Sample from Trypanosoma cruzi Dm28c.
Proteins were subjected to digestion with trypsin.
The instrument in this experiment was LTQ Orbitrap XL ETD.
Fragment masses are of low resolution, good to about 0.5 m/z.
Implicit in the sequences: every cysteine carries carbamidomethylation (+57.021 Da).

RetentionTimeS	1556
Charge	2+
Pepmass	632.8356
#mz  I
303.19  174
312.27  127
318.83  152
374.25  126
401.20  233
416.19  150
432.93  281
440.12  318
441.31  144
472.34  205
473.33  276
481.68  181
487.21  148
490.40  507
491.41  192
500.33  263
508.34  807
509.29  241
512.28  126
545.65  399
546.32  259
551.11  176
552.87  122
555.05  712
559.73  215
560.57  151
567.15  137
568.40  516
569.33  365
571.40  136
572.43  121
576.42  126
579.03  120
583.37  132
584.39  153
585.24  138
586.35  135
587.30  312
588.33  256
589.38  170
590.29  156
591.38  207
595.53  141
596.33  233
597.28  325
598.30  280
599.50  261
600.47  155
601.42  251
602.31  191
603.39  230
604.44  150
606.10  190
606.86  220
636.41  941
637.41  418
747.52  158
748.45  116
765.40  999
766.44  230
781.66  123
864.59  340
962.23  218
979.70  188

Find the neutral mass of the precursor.
In daltons, 1263.657, from (m/z − 1.00728) × 2.

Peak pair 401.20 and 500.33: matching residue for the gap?
Gap of 99.13 observed, consistent with residue mass 99.07 for valine (V).

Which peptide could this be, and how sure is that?
  GVEDVEPVHRK, 99%

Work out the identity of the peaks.
765.40 is y_6, 636.41 is y_5, 555.05 is y_9^2+, 490.40 is y_8^2+, 637.41 is y_5 13C, 864.59 is y_7, 440.12 is y_3, 432.93 is y_7^2+, 500.33 is b_5, 401.20 is b_4, 766.44 is y_6 13C, 979.70 is y_8, 303.19 is y_2, 318.83 is y_5^2+

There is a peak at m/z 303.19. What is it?
m/z 303.19 is identified as y_2, representing the last 2 residues (RK), charge 1+.

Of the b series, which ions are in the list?
b4 and b5.

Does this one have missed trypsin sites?
Missed sites: 1, after R10.